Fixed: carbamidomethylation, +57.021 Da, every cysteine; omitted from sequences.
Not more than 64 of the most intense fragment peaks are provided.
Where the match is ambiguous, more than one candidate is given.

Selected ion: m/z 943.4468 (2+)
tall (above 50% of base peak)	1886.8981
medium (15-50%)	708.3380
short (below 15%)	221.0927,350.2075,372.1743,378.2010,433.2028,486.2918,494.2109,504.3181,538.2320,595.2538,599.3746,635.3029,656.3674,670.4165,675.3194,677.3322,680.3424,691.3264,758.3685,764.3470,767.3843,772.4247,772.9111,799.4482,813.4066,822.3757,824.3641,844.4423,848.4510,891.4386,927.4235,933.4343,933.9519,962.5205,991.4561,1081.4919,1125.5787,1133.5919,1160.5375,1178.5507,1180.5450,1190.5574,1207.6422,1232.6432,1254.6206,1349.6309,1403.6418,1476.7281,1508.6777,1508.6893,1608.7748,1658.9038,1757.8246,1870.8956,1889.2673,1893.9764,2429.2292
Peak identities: y4+ (433.20) | y9+ (1081.49) | y10+ (1178.55) | y13+ (1508.69) | b2+ (378.20) | b3+ (538.23) | b4+ (595.25) | b5+ (708.34) | b8+ (991.46) | y10-H2O+ (1160.54) | a2+ (350.21) | a5+ (680.34)
ID: K[+86.0368]YCGLPGEYWLGNDK [probable]
PTMs: hydroxyisobutyrylation on K1; Mass error: +3.9 ppm; Explained intensity: 21%; From protein: Fibrinogen beta chain (Fgb, Q8K0E8)

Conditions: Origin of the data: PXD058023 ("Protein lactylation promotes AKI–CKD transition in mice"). The sample material stems from Mus musculus. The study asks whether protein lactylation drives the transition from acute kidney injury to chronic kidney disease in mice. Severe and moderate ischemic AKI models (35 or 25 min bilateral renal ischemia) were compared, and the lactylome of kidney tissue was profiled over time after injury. Sample details: material: kidney. The proteins were cleaved with trypsin. Analysis was carried out on timsTOF Pro. Processing: isotope clusters collapsed and converted to charge 1; other peaks left as measured.